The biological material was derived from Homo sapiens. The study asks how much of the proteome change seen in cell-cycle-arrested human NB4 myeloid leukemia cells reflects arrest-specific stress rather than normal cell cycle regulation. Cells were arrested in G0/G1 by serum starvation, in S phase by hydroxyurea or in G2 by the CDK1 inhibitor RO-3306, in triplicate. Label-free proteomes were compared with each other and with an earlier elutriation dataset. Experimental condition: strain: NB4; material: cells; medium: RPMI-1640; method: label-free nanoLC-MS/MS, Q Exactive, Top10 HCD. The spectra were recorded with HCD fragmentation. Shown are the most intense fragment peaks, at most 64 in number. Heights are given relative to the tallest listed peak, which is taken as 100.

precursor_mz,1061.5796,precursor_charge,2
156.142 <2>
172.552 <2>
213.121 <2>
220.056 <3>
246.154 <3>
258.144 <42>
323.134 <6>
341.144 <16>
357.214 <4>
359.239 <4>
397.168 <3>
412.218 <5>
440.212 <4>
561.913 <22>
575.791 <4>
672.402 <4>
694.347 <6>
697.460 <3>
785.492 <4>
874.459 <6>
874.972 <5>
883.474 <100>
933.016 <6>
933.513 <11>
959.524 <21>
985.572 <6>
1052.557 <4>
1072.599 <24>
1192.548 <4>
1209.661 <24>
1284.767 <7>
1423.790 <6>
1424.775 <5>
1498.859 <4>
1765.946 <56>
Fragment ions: 246.15 is y2, 359.24 is y3, 672.40 is y6, 785.49 is y7, 985.57 is y9, 1072.60 is y10, 1209.66 is y11, 1423.79 is y13, 1765.95 is y17, 883.47 is y17^2, 933.02 is y18^2, 258.14 is b3, 357.21 is b4, 874.46 is y17-H2O^2, 874.97 is y17-NH3^2, 933.51 is y18^2 iso1
Sequence: SGLVPGSTTLHSAEILAEIAR
Reliability: 99%
Mods: none
Theoretical neutral mass: 2121.1430 Da
Matched intensity: 71%
Measured neutral mass: 2121.145 Da
Order not fixed by the main ion series: S1-L3, P5-T8, T9-L10, A13-E14, L16-E18, A20-R21